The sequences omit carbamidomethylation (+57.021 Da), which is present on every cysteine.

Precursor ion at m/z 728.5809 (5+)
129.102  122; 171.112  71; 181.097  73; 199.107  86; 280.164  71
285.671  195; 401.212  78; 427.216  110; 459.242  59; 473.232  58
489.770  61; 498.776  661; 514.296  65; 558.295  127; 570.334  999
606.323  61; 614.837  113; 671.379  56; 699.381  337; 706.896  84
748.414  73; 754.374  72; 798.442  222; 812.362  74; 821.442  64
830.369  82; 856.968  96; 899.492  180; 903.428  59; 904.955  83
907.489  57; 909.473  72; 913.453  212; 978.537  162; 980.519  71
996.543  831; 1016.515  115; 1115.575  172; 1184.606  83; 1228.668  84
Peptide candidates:
1. IKQGSPNGYAVLLATQATPSGLGTEGMPTVEPGLQR 90%
Mods: none
Theoretical neutral mass: 3637.8774 Da
Precursor mass error: -2.5 ppm
Bonds covered: 15 of 35
Precursor neutral mass: 3637.868 Da
Annotation: y5+ at 570.33; y9+ at 996.54; y9++ at 498.78; y6+ at 699.38; y7+ at 798.44; y18++ at 913.45; y5++ at 285.67; y8+ at 899.49; b11+ at 1115.58; y9-H2O+ at 978.54; b11++ at 558.30; b10+ at 1016.52; b12++ at 614.84; int(PTVE) at 427.22; b17++ at 856.97; int(TP) at 199.11; b14++ at 706.90; b12+ at 1228.67; y11+ at 1184.61; y18-NH3++ at 904.96; int(KQGS) at 401.21; b15-H2O++ at 748.41; int(TP-H2O) at 181.10; int(AV) at 171.11; b5+ at 514.30; b16++ at 821.44; b12-NH3++ at 606.32; y9-H2O++ at 489.77; b18++ at 907.49; b13++ at 671.38

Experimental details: Material from Homo sapiens was analysed. Digestion: trypsin. Fragmented using HCD.